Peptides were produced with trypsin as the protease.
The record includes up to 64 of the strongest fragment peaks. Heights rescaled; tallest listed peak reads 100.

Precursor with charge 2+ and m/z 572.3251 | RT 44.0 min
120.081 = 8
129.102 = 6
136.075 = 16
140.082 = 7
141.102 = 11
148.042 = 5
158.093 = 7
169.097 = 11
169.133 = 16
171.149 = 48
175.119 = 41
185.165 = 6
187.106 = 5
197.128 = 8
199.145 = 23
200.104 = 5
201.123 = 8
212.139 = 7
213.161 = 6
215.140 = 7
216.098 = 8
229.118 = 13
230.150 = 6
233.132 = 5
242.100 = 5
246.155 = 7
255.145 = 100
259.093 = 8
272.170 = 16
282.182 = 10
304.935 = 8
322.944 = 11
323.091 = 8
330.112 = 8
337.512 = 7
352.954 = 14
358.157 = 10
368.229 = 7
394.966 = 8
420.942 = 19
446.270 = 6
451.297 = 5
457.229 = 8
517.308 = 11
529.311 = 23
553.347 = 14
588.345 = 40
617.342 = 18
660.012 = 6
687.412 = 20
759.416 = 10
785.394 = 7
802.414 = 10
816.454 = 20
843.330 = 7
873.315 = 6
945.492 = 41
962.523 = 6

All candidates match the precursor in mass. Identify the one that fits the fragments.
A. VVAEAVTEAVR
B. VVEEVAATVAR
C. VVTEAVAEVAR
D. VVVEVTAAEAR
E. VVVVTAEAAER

Chosen: B (VVEEVAATVAR). The b and y ion matches total 3 for A, 10 for B, 4 for C, 4 for D and 3 for E.

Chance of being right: 90%
Peak labels: 158.093 y1-NH3; 171.149 a2; 175.119 y1; 199.145 b2; 246.155 y2; 358.157 VEE internal; 446.270 y4; 457.229 b4; 517.308 y5; 588.345 y6; 687.412 y7; 816.454 y8; 945.492 y9